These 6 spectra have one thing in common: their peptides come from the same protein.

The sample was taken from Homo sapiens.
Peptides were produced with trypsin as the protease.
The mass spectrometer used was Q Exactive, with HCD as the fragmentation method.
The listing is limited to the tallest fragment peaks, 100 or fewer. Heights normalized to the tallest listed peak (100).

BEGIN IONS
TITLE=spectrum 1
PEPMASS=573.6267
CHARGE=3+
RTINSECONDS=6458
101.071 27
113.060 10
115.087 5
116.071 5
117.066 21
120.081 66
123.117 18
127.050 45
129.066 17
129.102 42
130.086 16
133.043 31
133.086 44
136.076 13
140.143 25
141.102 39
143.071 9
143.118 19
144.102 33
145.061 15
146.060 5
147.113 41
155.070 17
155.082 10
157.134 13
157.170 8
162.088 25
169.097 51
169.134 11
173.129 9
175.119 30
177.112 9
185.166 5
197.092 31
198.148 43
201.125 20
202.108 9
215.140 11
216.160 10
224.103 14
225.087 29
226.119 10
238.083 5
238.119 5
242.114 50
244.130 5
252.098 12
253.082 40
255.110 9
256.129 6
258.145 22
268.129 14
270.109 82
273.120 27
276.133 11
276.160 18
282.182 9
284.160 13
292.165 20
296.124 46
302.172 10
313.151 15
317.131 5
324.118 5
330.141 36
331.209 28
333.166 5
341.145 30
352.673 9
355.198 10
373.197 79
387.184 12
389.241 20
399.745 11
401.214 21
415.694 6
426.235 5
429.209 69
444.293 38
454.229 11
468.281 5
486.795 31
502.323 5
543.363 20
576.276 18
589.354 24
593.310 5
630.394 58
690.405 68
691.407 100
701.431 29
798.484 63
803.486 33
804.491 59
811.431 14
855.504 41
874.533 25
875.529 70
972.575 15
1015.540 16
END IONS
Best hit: [Carbamidomethyl]-SQGVFQC[Carbamidomethyl]GPASVIGVR, 0.90
Assigned peaks: 101.071 -> imm Q | 117.066 -> a1 | 120.081 -> imm F | 133.043 -> imm C(cam) | 145.061 -> b1 | 175.119 -> y1 | 226.119 -> int(GPA) | 238.119 -> int(PAS-18) | 255.110 -> b2-18 | 256.129 -> int(PAS) | 258.145 -> int(ASV) | 273.120 -> b2 | 313.151 -> int(GPAS) | 330.141 -> b3 | 331.209 -> y3 | 355.198 -> int(PASV) | 399.745 -> y8(2+) | 401.214 -> a4 | 429.209 -> b4 | 444.293 -> y4 | 468.281 -> int(PASVI) | 543.363 -> y5 | 576.276 -> b5 | 630.394 -> y6 | 701.431 -> y7 | 798.484 -> y8 | 855.504 -> y9 | 1015.540 -> y10

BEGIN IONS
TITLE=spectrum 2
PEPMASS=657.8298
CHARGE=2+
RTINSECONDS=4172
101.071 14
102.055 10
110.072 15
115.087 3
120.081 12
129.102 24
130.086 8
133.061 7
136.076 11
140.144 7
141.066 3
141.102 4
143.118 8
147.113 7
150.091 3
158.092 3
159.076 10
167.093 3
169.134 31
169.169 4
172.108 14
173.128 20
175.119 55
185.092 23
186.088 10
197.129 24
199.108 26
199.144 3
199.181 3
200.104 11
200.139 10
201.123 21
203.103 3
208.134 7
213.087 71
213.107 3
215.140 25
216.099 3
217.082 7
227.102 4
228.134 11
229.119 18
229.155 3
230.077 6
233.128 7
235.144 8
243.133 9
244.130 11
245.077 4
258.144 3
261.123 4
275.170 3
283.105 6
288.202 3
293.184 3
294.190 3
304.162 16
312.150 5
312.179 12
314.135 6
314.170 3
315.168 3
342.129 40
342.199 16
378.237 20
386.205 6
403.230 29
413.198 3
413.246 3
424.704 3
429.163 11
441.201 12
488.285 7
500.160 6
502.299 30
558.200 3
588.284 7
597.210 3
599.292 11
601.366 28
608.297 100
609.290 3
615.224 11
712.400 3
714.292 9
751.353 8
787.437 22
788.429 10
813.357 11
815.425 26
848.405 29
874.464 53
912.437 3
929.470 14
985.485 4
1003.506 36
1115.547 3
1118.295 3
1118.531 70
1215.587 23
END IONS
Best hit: VPDESE[Carbamidomethyl]VVVER, 0.90
Assigned peaks: 102.055 -> imm E | 158.092 -> y1-17 | 169.134 -> a2 | 175.119 -> y1 | 185.092 -> int(PD-28) | 197.129 -> b2 | 199.144 -> int(VV) | 201.123 -> int(VE-28) | 213.087 -> int(PD) | 217.082 -> int(ES) | 229.119 -> int(VE) | 245.077 -> int(DE) | 304.162 -> y2 | 342.129 -> int(PDE) | 386.205 -> y3-17 | 403.230 -> y3 | 429.163 -> int(PDES) | 441.201 -> b4 | 502.299 -> y4 | 599.292 -> y10-18(2+) | 601.366 -> y5 | 608.297 -> y10(2+) | 615.224 -> int(PDESE[Carbamidomethyl]) | 714.292 -> b6 | 787.437 -> y6 | 813.357 -> b7 | 874.464 -> y7 | 912.437 -> b8 | 1003.506 -> y8 | 1118.531 -> y9 | 1215.587 -> y10

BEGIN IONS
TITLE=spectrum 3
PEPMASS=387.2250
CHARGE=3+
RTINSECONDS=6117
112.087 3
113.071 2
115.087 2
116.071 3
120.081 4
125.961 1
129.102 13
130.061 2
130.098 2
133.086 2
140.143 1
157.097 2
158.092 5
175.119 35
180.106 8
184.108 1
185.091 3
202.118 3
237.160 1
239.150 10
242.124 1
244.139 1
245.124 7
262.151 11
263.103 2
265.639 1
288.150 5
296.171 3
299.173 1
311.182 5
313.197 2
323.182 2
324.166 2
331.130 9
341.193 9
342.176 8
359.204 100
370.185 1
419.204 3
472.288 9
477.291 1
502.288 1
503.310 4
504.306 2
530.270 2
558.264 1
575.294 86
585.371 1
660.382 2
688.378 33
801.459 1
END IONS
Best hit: [Carbamidomethyl]-VRFDILPSR, 0.90
Assigned peaks: 112.087 -> imm R-17 | 120.081 -> imm F | 129.102 -> a1 | 157.097 -> b1 | 158.092 -> y1-17 | 175.119 -> y1 | 180.106 -> y3(2+) | 185.091 -> int(PS) | 244.139 -> y2-18 | 245.124 -> y2-17 | 262.151 -> y2 | 263.103 -> int(FD) | 288.150 -> b4(2+) | 296.171 -> b2-17 | 313.197 -> b2 | 341.193 -> y3-18 | 342.176 -> y3-17 | 359.204 -> y3 | 419.204 -> int(RFD) | 472.288 -> y4 | 502.288 -> y8(2+) | 558.264 -> b4-17 | 575.294 -> b4 | 585.371 -> y5 | 660.382 -> a5 | 688.378 -> b5 | 801.459 -> b6

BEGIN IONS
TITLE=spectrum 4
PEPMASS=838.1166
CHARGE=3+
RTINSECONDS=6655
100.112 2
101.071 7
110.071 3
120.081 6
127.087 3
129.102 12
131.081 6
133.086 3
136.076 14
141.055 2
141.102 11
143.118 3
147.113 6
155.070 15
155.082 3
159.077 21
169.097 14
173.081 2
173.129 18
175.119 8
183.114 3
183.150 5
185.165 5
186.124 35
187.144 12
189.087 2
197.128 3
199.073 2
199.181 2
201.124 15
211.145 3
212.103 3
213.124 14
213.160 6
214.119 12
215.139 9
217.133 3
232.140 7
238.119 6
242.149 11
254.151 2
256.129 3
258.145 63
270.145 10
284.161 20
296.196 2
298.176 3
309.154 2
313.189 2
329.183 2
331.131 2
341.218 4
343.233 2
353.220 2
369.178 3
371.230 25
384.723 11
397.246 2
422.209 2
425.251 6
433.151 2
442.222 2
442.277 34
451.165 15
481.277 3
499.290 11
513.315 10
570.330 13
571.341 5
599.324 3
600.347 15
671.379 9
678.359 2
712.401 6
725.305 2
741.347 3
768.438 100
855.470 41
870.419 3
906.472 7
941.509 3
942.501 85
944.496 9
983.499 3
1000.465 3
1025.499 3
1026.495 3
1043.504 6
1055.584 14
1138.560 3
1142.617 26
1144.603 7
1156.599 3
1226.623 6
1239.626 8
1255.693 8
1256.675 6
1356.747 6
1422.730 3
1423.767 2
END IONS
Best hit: SAVLQASNGNTLTISISSPASAPIGR, 0.99
Assigned peaks: 101.071 -> imm Q | 131.081 -> a2 | 141.102 -> int(PA-28) | 159.077 -> b2 | 169.097 -> int(PA) | 173.129 -> int(IS-28) | 175.119 -> y1 | 183.114 -> int(IS-18) | 183.150 -> int(PI-28) | 185.165 -> int(VL-28) | 187.144 -> int(TL-28) | 197.128 -> int(TL-18) | 201.124 -> int(IS) | 211.145 -> int(PI) | 213.160 -> int(VL) | 215.139 -> int(TL) | 232.140 -> y2 | 238.119 -> int(SPA-18) | 242.149 -> int(LQ) | 256.129 -> int(SPA) | 258.145 -> b3 | 313.189 -> int(LQA) | 329.183 -> int(NTL) | 341.218 -> int(VLQ) | 343.233 -> a4 | 353.220 -> b4-18 | 371.230 -> b4 | 384.723 -> y8(2+) | 425.251 -> y4-17 | 442.277 -> y4 | 481.277 -> b5-18 | 499.290 -> b5 | 513.315 -> y5 | 570.330 -> b6 | 600.347 -> y6 | 671.379 -> y7 | 768.438 -> y8 | 855.470 -> y9 | 942.501 -> y10 | 1025.499 -> b11-18 | 1026.495 -> b11-17 | 1043.504 -> b11 | 1055.584 -> y11 | 1142.617 -> y12 | 1156.599 -> b12 | 1239.626 -> b13-18 | 1255.693 -> y13 | 1256.675 -> precursor(2+) | 1356.747 -> y14

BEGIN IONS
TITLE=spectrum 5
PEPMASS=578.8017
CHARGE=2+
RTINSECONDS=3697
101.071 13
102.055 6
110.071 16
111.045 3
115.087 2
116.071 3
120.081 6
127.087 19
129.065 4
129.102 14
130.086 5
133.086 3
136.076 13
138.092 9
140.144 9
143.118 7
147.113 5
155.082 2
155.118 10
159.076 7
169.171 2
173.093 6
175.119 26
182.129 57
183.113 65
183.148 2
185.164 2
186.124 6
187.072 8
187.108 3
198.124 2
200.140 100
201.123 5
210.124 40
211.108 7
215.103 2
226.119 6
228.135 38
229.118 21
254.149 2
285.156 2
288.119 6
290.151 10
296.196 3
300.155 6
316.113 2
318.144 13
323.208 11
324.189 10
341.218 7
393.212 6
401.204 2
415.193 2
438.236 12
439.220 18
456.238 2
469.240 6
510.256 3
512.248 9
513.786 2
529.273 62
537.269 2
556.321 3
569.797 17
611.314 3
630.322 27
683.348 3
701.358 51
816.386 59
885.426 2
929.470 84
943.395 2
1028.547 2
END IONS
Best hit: QVLDATPQER, 0.99
Assigned peaks: 101.071 -> a1 | 102.055 -> imm E | 155.082 -> int(AT-18) | 159.076 -> int(DA-28) | 173.093 -> int(AT) | 175.119 -> y1 | 187.072 -> int(DA) | 198.124 -> int(PQ-28) | 200.140 -> a2 | 201.123 -> int(LD-28) | 210.124 -> b2-18 | 211.108 -> b2-17 | 226.119 -> int(PQ) | 228.135 -> b2 | 229.118 -> int(LD) | 288.119 -> int(DAT) | 300.155 -> int(LDA) | 323.208 -> b3-18 | 324.189 -> b3-17 | 341.218 -> b3 | 401.204 -> int(LDAT) | 415.193 -> y3-17 | 438.236 -> b4-18 | 439.220 -> b4-17 | 510.256 -> b5-17 | 512.248 -> y4-17 | 529.273 -> y4 | 569.797 -> precursor-18(2+) | 630.322 -> y5 | 683.348 -> y6-18 | 701.358 -> y6 | 816.386 -> y7 | 929.470 -> y8 | 1028.547 -> y9

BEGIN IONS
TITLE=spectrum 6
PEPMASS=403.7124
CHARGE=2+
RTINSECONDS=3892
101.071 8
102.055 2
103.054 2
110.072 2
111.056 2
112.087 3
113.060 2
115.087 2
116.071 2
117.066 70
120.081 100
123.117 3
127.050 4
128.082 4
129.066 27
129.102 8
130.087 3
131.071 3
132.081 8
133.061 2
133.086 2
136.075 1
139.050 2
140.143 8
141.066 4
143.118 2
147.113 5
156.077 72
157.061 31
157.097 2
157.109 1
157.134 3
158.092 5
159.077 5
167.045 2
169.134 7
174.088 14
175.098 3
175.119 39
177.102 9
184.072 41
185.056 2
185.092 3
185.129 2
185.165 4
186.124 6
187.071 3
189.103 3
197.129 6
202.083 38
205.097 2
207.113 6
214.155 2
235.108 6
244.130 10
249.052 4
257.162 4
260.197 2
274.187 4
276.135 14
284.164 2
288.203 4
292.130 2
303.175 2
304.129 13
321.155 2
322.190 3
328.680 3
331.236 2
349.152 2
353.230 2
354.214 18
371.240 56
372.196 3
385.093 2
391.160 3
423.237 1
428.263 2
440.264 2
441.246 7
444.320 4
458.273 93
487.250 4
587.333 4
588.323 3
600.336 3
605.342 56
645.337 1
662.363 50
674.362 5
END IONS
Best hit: [Carbamidomethyl]-SGFSPVR, 0.90
Assigned peaks: 112.087 -> imm R-17 | 117.066 -> a1 | 120.081 -> imm F | 157.097 -> int(SP-28) | 157.109 -> y1-18 | 158.092 -> y1-17 | 169.134 -> int(PV-28) | 174.088 -> a2 | 175.119 -> y1 | 177.102 -> int(GF-28) | 184.072 -> b2-18 | 185.092 -> int(SP) | 197.129 -> int(PV) | 202.083 -> b2 | 205.097 -> int(GF) | 207.113 -> int(FS-28) | 235.108 -> int(FS) | 257.162 -> y2-17 | 274.187 -> y2 | 292.130 -> int(GFS) | 303.175 -> y5(2+) | 321.155 -> a3 | 349.152 -> b3 | 353.230 -> y3-18 | 354.214 -> y3-17 | 371.240 -> y3 | 440.264 -> y4-18 | 441.246 -> y4-17 | 458.273 -> y4 | 587.333 -> y5-18 | 605.342 -> y5 | 645.337 -> y6-17 | 662.363 -> y6

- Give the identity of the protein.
  Protein-glutamine gamma-glutamyltransferase E (TGM3, Q08188).

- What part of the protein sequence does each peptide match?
  SAVLQASNGNTLTISISSPASAPIGR (85-110), SGFSPVR (263-269), QVLDATPQER (351-360), SQGVFQCGPASVIGVR (361-376), VPDESEVVVER (578-588), VRFDILPSR (657-665).

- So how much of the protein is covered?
  79 of the 693 residues, or 11%.